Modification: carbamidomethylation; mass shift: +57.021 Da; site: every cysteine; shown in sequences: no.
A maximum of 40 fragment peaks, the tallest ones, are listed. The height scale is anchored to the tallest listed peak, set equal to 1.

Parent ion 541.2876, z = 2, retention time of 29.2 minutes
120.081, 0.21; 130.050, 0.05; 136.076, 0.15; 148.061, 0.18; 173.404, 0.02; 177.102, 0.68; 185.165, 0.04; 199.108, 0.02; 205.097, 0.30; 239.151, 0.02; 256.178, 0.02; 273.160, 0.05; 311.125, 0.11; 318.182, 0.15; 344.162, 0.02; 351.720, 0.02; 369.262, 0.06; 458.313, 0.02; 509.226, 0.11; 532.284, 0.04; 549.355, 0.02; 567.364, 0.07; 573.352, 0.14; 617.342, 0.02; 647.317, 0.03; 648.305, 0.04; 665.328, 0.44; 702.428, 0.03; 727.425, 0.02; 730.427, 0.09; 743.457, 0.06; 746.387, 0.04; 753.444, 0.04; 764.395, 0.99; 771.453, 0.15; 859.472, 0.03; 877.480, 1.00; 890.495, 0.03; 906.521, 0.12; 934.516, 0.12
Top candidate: GFLVRPTYE
Est. probability: 0.99
Alternative assignments: nothing close
Modifications: none
Molecular formula: C51H76N12O14
Calculated mass: 1080.5604 Da
Error: +0.2 ppm
Explained intensity: 92%
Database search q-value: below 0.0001
Fragment matches:
* 120.081 = imm(F)
* 130.050 = y1-H2O
* 136.076 = imm(Y)
* 148.061 = y1
* 177.102 = a2
* 199.108 = internal PT
* 205.097 = b2
* 256.178 = internal VR
* 311.125 = y2
* 318.182 = b3
* 369.262 = internal LVR
* 509.226 = y4
* 532.284 = precursor-H2O²⁺
* 573.352 = b5
* 647.317 = y5-H2O
* 648.305 = y5-NH3
* 665.328 = y5
* 743.457 = a7
* 746.387 = y6-H2O
* 753.444 = b7-H2O
* 764.395 = y6
* 771.453 = b7
* 859.472 = y7-H2O
* 877.480 = y7
* 906.521 = a8
* 934.516 = b8

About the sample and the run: The material is from Ferrimicrobium acidiphilum DSM 19497. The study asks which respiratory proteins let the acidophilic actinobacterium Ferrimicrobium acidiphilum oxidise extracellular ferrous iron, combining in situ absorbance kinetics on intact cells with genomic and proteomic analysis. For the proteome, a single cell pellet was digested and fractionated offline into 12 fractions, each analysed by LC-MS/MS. Recorded for this sample: strain: DSM 19497; material: cells. Cleavage enzyme: trypsin. Instrument: Orbitrap Fusion; fragmentation: HCD.